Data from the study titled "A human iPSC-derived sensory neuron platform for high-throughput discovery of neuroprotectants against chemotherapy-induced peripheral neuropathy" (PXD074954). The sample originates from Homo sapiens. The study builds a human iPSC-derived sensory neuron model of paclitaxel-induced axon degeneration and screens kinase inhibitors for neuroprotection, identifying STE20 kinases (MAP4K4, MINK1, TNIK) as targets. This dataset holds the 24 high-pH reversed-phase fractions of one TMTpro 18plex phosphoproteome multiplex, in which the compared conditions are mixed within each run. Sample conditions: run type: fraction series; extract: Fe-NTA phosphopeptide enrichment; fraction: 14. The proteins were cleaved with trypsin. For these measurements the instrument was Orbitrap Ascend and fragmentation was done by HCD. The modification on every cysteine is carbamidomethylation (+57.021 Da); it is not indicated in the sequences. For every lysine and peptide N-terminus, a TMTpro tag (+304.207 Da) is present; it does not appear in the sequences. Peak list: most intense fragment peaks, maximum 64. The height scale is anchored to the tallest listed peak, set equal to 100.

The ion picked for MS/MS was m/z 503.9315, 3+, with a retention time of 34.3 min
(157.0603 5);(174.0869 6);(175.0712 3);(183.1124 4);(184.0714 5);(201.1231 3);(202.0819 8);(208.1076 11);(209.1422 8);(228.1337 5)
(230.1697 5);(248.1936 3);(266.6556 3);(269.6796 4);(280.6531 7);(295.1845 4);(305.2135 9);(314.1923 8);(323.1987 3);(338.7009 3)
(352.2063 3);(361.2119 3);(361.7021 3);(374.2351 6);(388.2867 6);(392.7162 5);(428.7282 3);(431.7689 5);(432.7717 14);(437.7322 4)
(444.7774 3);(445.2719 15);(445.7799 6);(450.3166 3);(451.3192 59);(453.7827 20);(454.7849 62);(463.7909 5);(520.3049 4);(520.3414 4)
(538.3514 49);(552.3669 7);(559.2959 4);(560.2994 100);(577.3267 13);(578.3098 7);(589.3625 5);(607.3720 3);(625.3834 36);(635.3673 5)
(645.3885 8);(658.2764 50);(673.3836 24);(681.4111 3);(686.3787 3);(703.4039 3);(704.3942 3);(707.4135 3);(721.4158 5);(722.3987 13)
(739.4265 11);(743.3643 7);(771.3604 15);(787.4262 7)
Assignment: S(+79.97)ADINSSK (99%)
Mods: phosphorylation on S1
Formula: C48[13C]14H107N12[15N]4O24P
Calculated mass: 1508.7733 Da
Intensity explained: 62%
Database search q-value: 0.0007
Species: Homo sapiens
Order not fixed by the main ion series: S1-D3
Explained peaks: 157.0603 -> int SS-H2O; 174.0869 -> int NS-CO; 175.0712 -> int SS; 184.0714 -> int NS-H2O; 202.0819 -> int NS; 228.1337 -> int IN; 269.6796 -> y2++; 305.2135 -> cleaved tag; 361.2119 -> y4-H2O++; 361.7021 -> y4-NH3++; 445.2719 -> b2-H3PO4; 451.3192 -> y1; 520.3414 -> y2-H2O; 538.3514 -> y2; 560.2994 -> b3-H3PO4; 607.3720 -> y3-H2O; 625.3834 -> y3; 658.2764 -> b3; 673.3836 -> b4-H3PO4; 721.4158 -> y4-H2O; 722.3987 -> y4-NH3; 739.4265 -> y4; 743.3643 -> a4; 771.3604 -> b4; 787.4262 -> b5-H3PO4